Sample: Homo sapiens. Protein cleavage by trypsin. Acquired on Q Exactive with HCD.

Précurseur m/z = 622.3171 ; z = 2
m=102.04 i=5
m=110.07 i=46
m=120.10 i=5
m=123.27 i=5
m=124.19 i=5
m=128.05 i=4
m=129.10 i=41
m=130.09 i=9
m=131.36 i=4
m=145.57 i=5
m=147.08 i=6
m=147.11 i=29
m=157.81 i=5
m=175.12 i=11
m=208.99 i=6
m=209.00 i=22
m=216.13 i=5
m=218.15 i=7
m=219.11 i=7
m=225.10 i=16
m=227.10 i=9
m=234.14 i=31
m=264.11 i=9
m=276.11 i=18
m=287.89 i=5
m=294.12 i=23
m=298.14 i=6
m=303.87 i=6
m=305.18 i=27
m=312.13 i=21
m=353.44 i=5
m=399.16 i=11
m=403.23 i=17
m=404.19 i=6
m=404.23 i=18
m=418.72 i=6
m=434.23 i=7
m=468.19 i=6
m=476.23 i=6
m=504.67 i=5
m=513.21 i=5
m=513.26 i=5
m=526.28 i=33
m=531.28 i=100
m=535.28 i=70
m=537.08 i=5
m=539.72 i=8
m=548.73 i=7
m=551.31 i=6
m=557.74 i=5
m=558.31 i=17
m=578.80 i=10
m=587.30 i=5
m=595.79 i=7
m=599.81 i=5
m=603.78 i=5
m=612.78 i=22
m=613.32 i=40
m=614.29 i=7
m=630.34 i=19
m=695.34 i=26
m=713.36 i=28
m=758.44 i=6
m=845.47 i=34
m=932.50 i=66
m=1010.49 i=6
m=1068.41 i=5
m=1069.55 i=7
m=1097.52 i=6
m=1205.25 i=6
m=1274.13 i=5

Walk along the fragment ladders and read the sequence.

Taking the precursor at m/z 622.3171 with its charge of 2+, we get a neutral mass of 1242.620 Da.

y ions, from the C-terminus, starting at water plus a proton (19.018):
y1 147.11: +128.09 = K
y2 234.14: +87.03 = S
y3 305.18: +71.04 = A
y4 434.23: +129.05 = E
y5 531.28: +97.05 = P
y6 630.34: +99.06 = V
y7 758.44: +128.10 = K
y8 845.47: +87.03 = S
y9 932.50: +87.03 = S
Subtracting the last y ion from MH+: 311.13 = residues not identified by this step

b ladder as read from the N-terminus, with a proton (1.007) as the base:
b(n) 312.13: +311.12 = residues not identified by this step
b(n) 399.16: +87.03 = S
b(n) 614.29: +215.13 = a mass that would fit K + S
b(n) 713.36: +99.07 = V
b(n) 1010.49: +297.13 = residues not identified by this step
b(n) 1097.52: +87.03 = S
MH+ minus water minus the last b ion: 128.10 = K

Reading, N- to C-terminus: <311.12>SSKVPEASK (unresolved stretches are given as masses).

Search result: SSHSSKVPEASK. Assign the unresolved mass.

311.12 = SSH (calculated 311.123)
Calculated mass 1242.620 Da; observed 1242.620 Da.

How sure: 99%
Matched peaks: 147.11 y1 | 234.14 y2 | 305.18 y3 | 434.23 y4 | 531.28 y5 | 630.34 y6 | 758.44 y7 | 845.47 y8 | 932.50 y9 | 535.28 y10++ | 578.80 y11++ | 312.13 b3 | 399.16 b4 | 614.29 b6 | 713.36 b7 | 1010.49 b10 | 1097.52 b11 | 129.10 y1-H2O | 130.09 y1-NH3 | 216.13 y2-H2O | 513.26 y5-H2O | 526.28 y10-H2O++ | 294.12 b3-H2O | 468.19 b5-H2O | 695.34 b7-H2O | 147.08 a2 | 613.32 precursor-H2O++ | 225.10 int SH | 227.10 int PE | 298.14 int PEA | 110.07 immonium H